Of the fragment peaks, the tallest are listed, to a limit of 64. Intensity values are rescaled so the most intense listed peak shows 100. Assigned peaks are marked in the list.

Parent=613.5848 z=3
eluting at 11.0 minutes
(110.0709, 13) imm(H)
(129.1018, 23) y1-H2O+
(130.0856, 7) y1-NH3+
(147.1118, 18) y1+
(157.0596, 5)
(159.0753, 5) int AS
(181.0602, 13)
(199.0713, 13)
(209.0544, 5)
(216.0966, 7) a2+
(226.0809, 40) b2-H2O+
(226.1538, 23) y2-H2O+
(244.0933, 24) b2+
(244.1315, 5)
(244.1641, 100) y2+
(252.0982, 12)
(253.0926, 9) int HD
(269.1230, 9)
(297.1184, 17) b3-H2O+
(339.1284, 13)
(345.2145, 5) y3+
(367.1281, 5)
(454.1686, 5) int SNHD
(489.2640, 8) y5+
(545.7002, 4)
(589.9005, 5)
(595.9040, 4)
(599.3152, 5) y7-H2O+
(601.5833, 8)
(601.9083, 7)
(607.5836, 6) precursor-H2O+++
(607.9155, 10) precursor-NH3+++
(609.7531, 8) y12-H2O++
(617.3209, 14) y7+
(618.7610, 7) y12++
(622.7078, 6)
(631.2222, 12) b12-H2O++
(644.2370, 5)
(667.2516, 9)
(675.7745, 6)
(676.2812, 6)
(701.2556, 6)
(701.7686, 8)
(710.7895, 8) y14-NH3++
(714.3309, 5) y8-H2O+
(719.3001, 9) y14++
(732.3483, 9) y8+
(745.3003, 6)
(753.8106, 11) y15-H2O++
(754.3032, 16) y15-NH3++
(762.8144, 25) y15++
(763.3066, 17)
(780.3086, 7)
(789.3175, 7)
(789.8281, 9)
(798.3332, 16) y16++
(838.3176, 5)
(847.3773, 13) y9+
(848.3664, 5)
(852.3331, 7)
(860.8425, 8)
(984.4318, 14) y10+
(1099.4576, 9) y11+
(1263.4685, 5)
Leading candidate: ENASSNHDHDDGASGTPK
Match probability: 99%
Modified residues: none
Precursor error: -7.5 ppm
Intensity explained: 68%
Cleavages seen: 13 of 17
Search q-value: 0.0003
Protein: Inhibitor of growth protein 1 (ING1, Q9UK53)
Organism: Homo sapiens
Order taken from the database: E1-N2, S5-N6, G12-A13, S14-G15

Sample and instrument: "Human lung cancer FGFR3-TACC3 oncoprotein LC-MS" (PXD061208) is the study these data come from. Biological source: Homo sapiens. Conditions of this sample: strain: A549; material: cell lysate immunoprecipitate; genotype: FGFR3 overexpression; extract: anti-FLAG immunoprecipitation. Cleavage enzyme: trypsin. MS2 spectra: HCD, acquired on Orbitrap Exploris 480.